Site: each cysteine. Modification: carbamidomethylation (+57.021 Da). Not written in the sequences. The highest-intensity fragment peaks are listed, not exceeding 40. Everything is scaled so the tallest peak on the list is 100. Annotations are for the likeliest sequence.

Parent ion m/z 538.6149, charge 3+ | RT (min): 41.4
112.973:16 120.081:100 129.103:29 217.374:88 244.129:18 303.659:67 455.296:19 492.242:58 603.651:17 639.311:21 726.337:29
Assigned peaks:
  492.24 y5
  639.31 y6
  726.34 y7
  455.30 b4
  129.10 y1-H2O
  244.13 y2-NH3
  120.08 imm. F
Proposed peptide: KLNVFTGQSFSSGNK (very likely, 90%)
Formula: C71H112N20O23; Calculated monoisotopic mass: 1612.8209 Da; Bond coverage: 4 of 14; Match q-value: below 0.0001; Measured neutral mass: 1612.823 Da

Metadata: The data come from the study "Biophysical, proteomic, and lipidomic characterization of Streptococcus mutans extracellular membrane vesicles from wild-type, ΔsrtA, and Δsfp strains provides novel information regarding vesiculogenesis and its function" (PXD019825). The material is from Streptococcus mutans serotype C. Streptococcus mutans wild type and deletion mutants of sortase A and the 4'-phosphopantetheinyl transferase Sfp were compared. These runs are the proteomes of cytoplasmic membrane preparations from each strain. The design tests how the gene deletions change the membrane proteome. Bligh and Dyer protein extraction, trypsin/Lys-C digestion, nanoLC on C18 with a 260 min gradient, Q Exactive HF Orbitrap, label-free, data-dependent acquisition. The sample: material: cytoplasmic membrane; medium: Terleckyj defined medium; genotype: wild type. Protease for the digest: trypsin. The instrument used was Q Exactive HF.